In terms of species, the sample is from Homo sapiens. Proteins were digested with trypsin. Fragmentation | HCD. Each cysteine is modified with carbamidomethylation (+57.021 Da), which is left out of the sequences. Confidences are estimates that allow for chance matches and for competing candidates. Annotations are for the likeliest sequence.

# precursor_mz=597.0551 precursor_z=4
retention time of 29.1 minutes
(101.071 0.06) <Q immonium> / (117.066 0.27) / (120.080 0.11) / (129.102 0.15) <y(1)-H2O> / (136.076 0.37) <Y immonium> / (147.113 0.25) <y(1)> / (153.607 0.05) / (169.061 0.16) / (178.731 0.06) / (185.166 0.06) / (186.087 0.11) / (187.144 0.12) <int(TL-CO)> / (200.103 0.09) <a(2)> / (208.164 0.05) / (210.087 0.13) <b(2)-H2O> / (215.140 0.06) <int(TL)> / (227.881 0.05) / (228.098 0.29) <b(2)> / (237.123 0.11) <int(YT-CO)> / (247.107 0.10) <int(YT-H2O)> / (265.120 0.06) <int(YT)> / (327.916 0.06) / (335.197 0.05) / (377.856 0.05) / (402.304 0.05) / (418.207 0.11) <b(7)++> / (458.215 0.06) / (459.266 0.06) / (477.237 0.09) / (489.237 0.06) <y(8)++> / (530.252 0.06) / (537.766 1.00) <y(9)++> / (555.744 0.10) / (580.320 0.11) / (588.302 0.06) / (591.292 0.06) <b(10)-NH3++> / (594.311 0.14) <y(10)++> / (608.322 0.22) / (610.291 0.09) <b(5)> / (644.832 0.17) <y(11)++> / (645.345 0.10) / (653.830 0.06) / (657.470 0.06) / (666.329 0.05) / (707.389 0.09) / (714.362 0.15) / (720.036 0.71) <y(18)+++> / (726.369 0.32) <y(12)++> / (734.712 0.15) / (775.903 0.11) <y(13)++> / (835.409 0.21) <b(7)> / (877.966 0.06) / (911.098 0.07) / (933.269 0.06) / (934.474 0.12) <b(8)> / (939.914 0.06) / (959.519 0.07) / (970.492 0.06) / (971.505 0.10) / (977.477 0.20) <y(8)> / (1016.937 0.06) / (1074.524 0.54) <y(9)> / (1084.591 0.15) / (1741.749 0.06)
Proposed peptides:
#1 (+42.01)-GQPREPQVYTLPPSREEMTK - 0.90
Observed mass: 2384.191 Da